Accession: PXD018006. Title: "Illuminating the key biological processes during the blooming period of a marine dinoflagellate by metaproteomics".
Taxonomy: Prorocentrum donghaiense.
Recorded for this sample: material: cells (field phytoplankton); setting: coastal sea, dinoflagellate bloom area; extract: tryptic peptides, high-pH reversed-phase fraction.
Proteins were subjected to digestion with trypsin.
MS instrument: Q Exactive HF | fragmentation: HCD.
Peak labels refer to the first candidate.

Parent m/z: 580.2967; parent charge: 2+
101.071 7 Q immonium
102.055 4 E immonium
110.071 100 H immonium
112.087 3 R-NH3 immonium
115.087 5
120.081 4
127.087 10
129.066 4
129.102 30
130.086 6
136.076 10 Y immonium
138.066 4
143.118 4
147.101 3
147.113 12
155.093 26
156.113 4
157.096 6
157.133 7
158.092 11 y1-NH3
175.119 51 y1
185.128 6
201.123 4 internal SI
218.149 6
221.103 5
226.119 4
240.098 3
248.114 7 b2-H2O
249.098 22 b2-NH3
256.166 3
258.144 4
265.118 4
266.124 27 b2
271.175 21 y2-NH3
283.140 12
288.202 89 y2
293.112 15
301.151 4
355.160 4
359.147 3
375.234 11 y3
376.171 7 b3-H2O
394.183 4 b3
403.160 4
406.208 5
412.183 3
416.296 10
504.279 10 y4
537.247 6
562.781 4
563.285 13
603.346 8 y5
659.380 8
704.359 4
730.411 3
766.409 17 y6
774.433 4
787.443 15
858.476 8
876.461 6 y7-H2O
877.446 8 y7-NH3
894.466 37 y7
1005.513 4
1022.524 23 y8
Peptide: HQQYVESIR - 99%
Chemical formula: C50H78N16O16 | Calculated monoisotopic mass: 1158.5782 Da | Mass error: +0.6 ppm | Explained intensity: 63% | Protein: Uncharacterized protein (PCOR1329_LOCUS77984, A0ABN9XLP2) | Protein positions: 86-94 | Order not fixed by the main ion series: none